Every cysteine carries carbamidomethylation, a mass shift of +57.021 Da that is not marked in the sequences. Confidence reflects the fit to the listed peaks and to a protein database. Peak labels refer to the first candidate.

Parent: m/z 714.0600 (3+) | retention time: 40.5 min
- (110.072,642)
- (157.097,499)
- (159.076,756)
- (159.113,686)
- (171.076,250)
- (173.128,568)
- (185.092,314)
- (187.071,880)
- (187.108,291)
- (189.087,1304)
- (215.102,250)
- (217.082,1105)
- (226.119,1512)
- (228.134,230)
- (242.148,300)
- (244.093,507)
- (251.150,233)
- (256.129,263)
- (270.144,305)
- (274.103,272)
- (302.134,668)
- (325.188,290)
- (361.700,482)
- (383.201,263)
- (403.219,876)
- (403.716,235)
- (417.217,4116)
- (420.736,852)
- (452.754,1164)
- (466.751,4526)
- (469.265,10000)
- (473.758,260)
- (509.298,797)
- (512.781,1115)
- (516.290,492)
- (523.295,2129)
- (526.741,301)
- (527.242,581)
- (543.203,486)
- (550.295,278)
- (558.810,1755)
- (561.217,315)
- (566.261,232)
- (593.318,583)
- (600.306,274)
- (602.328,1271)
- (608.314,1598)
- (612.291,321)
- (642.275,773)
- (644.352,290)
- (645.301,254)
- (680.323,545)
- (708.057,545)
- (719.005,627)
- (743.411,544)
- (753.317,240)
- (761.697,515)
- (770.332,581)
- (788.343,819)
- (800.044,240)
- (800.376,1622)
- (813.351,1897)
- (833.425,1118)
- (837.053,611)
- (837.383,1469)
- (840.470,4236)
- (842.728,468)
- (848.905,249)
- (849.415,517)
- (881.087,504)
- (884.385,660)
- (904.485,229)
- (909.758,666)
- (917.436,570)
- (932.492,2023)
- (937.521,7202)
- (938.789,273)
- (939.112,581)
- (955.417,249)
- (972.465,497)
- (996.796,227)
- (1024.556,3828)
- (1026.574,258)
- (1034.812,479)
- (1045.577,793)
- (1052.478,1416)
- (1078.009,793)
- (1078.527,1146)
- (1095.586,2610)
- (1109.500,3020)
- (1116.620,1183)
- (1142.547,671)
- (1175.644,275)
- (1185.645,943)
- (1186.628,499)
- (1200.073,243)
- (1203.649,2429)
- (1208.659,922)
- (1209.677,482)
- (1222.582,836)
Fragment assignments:
157.097,SP-CO internal
159.076,AS internal
185.092,SP internal
226.119,PQ internal
228.134,QV internal
256.129,ASP internal
325.188,PQV internal
383.201,b3
417.217,b7++
420.736,y8++
466.751,b8++
469.265,y9++
512.781,y10++
516.290,y5
523.295,b9++
550.295,b10-NH3++
558.810,b10++
593.318,b11-H2O++
602.328,b11++
608.314,b5
644.352,y6
708.057,precursor-H2O+++
743.411,y7
833.425,b7
840.470,y8
932.492,b8
937.521,y9
1024.556,y10
1045.577,b9
1095.586,y11
1116.620,b10
1185.645,b11-H2O
1186.628,b11-NH3
1203.649,b11
1208.659,y12
Best match: PERPQPQVLASPPVQNGGLR
Chance of being right: 99%
PTMs: none
Calculated monoisotopic mass: 2139.1549 Da
Mass error: +1.5 ppm
Explained intensity: 61%
Bonds covered: 11 of 19
Protein: RELT-like protein 2 (RELL2, Q8NC24)
Protein positions: 224-243
Species: Homo sapiens
Residues whose order the peaks leave open: P1-R3, P4-Q5, P6-Q7, N16-R20

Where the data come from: The sample was prepared from Homo sapiens. Fragmentation method: HCD.